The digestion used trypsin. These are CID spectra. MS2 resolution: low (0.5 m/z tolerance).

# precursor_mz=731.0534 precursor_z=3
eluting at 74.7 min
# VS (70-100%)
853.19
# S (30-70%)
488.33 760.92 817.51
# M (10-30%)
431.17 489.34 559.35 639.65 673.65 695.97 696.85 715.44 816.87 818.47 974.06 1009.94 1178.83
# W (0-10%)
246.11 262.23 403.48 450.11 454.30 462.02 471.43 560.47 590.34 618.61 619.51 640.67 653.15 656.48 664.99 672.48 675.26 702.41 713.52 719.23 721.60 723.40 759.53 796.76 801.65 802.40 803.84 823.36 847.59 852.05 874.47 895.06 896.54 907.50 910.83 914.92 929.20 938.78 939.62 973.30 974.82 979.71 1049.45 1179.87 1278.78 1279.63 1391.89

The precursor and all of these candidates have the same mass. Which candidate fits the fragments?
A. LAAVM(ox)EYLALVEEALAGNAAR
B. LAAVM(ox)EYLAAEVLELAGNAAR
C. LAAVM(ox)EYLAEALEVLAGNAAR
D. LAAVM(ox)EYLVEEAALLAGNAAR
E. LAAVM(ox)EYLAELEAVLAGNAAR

The answer is LAAVM(ox)EYLAAEVLELAGNAAR, option B. Matching b and y ions: 6 for A, 10 for B, 7 for C, 6 for D and 6 for E.

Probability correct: 0.99
Marked peaks: y2 = 246.11, y4 = 431.17, y5 = 488.33, y5 isotope = 489.34, y6 = 559.35, y6 isotope = 560.47, b12²⁺ = 639.65, y7 = 672.48, b13²⁺ = 695.97, y8 = 801.65, b15²⁺ = 816.87, y9-H2O = 896.54, b8 = 907.50, b11 = 1178.83, b11 isotope = 1179.87